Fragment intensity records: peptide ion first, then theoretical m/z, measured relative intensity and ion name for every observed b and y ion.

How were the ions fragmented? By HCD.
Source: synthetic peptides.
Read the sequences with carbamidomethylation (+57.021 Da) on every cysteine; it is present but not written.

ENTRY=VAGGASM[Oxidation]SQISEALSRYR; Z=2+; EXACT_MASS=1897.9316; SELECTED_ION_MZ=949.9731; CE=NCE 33
# mass/charge  INTENSITY  ion
175.1190  100  y1
900.4389  97  y17 2+
765.4366  73  y6
611.8306  62  y10 2+
981.5112  60  y8
338.1823  56  y2
655.3466  30  y11 2+
836.4096  20  y15 2+
356.1928  18  b5
171.1128  15  b2

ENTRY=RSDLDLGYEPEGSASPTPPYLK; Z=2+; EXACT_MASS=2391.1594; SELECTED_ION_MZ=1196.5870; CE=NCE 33
# mass/charge  INTENSITY  ion
617.3657  100  y5
587.2784  32  b5
1049.4899  32  b9
359.1674  14  b3
1775.8082  13  b17
520.3130  11  y4
1577.7078  10  b15
1343.6842  9  y13
815.4662  9  y7
920.4472  7  b8
260.1969  6  y2
700.3624  6  b6
472.2514  6  b4
1490.6758  5  b14
1275.5852  5  b11
902.4982  4  y8
147.1128  4  y1
1117.5887  3  y11
423.2602  3  y3
757.3839  3  b7
1419.6387  3  b13
1332.6067  2  b12
718.4134  2  y6
973.5353  2  y9
1805.8956  2  y17
244.1404  1  b2
1472.7268  1  y14
789.3575  1  b15 2+
1692.8115  1  y16
1060.5674  1  y10

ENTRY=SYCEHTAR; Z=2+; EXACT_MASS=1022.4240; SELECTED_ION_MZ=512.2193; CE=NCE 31
# mass/charge  INTENSITY  ion
773.3359  100  y6
387.1716  68  y6 2+
484.2627  35  y4
613.3052  20  y5
175.1190  15  y1
468.7032  14  y7 2+
347.2037  13  y3

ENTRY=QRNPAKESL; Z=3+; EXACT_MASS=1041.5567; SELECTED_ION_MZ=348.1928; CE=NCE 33
# mass/charge  INTENSITY  ion
399.2099  100  b3
567.2997  47  b5
132.1019  34  y1
285.1670  31  b2
476.2715  28  y4
219.1339  19  y2
547.3086  16  y5
322.6843  16  y6 2+
456.2383  7  b8 2+
644.3614  6  y6
412.7223  4  b7 2+
248.6350  3  b4 2+
695.3947  3  b6
348.1765  3  y3
200.1086  3  b3 2+
496.2627  2  b4

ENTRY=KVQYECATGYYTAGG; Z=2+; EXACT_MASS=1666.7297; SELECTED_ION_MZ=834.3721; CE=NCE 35
# mass/charge  INTENSITY  ion
1037.4720  100  b9
1200.5354  56  b10
204.0979  47  y3
133.0608  36  y2
648.3351  35  b5
879.4029  33  b7
356.2292  24  b3
980.4506  24  b8
808.3658  23  b6
305.1456  19  y4
228.1707  10  b2

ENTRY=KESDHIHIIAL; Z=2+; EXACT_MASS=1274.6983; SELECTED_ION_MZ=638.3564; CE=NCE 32
# mass/charge  INTENSITY  ion
424.2065  100  b7 2+
480.7485  94  b8 2+
537.2905  42  b9 2+
847.4057  31  b7
572.8091  25  b10 2+
960.4897  22  b8
710.3468  16  b6
203.1390  12  y2
132.1019  8  y1
566.3661  6  y5
1073.5739  6  b9
460.2038  5  b4
1018.5680  5  y9
597.2627  4  b5
316.2231  4  y3
1147.6106  3  y10

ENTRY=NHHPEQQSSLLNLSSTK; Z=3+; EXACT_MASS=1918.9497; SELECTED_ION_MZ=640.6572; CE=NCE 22
# mass/charge  INTENSITY  ion
762.4356  100  y7
436.1939  88  b7 2+
649.3515  81  y6
479.7099  67  b8 2+
579.7679  66  b10 2+
962.5517  62  y9
1049.5837  58  y10
523.2260  51  b9 2+
636.3100  46  b11 2+
875.5197  46  y8
766.4017  37  y14 2+
372.1646  34  b6 2+
389.1680  27  b3
693.3315  24  b12 2+
422.2245  20  y4
749.8735  17  b13 2+
743.3220  16  b6
535.3086  13  y5
615.2634  13  b5
252.1091  12  b2
589.3248  11  y11 2+
1177.6423  11  y11
438.2635  10  y8 2+
335.1925  6  y3
871.3806  6  b7
1158.5287  5  b10
1045.4446  5  b9
147.1128  5  y1
653.3541  5  y12 2+
381.7214  4  y7 2+
525.2955  4  y10 2+
834.9312  4  y15 2+

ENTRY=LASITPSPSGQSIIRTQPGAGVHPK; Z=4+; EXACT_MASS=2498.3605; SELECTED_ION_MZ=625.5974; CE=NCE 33
# mass/charge  INTENSITY  ion
730.9202  100  y14 2+
244.1656  99  y2
610.6709  99  y18 3+
915.5027  78  y18 2+
185.1284  75  b2
630.8622  53  y12 2+
823.4603  50  y16 2+
866.9763  45  y17 2+
762.4257  43  y8
272.1605  41  b3
672.0325  40  y20 3+
687.4042  31  y13 2+
486.2922  31  b5
1007.5450  27  y20 2+
705.7150  27  y21 3+
381.7165  27  y8 2+
959.0187  25  y19 2+
794.9495  25  y15 2+
381.2245  21  y3
147.1128  21  y1
665.3729  16  y7
537.3143  16  y5
670.3770  15  b7
639.6815  13  y19 3+
574.3202  12  y11 2+
608.3515  11  y6
890.4843  9  y9
385.2445  8  b4
445.7458  4  y9 2+
269.1608  3  y5 2+

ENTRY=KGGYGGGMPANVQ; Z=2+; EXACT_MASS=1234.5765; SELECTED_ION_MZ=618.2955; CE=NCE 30
# mass/charge  INTENSITY  ion
147.0764  100  y1
708.3134  87  b8
990.4462  67  b11
246.1448  37  y2
1089.5146  33  b12
876.4033  28  b10
545.2609  22  b12 2+
528.2776  21  y5
495.7267  9  b11 2+
403.1867  9  b9 2+
186.1237  8  b2
438.7053  6  b10 2+
577.2729  4  b7
360.1878  3  y3
520.2514  3  b6
406.2085  3  b4
805.3661  2  b9
463.2299  2  b5
431.2249  2  y4
354.6603  1  b8 2+

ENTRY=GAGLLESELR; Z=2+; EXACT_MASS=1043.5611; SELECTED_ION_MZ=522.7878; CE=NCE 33
# mass/charge  INTENSITY  ion
746.4043  100  y6
633.3203  77  y5
504.2776  37  y4
186.0873  29  b3
299.1714  22  b4
288.2030  17  y2
916.5098  16  y8
175.1190  9  y1
129.0659  9  b2
373.7058  5  y6 2+
859.4883  5  y7
417.2456  4  y3
412.2554  4  b5
430.2478  1  y7 2+
541.2980  1  b6
458.7585  1  y8 2+
494.2771  1  y9 2+
628.3301  1  b7
757.3727  1  b8

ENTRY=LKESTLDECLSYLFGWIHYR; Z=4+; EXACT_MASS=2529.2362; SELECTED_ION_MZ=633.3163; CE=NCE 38
# mass/charge  INTENSITY  ion
831.4260  100  y6
978.4944  79  y7
475.2412  61  y3
588.3253  52  y4
489.7509  33  y7 2+
175.1190  33  y1
338.1823  30  y2
1091.5785  27  y8
774.4045  25  y5
416.2166  20  y6 2+
242.1863  18  b2
546.2929  17  y8 2+
787.4196  15  b7
559.3086  13  b5
1341.6738  9  y10
371.2289  9  b3
671.3406  8  y10 2+
916.4622  8  b8
387.7059  7  y5 2+
394.2134  7  b7 2+
1076.4928  6  b9
238.1242  5  y3 2+
294.6663  5  y4 2+
627.8246  5  y9 2+

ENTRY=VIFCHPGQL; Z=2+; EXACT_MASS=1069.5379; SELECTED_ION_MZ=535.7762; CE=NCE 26
# mass/charge  INTENSITY  ion
858.3927  100  y7
213.1598  29  b2
711.3243  11  y6
414.2347  11  y4
429.7000  10  y7 2+
971.4767  10  y8
551.2936  6  y5
486.2420  5  y8 2+
939.4506  3  b8
657.3177  3  b5
470.2289  2  b8 2+
360.2282  2  b3
132.1019  2  y1
811.3920  1  b7
260.1605  1  y2
520.2588  1  b4
317.1819  1  y3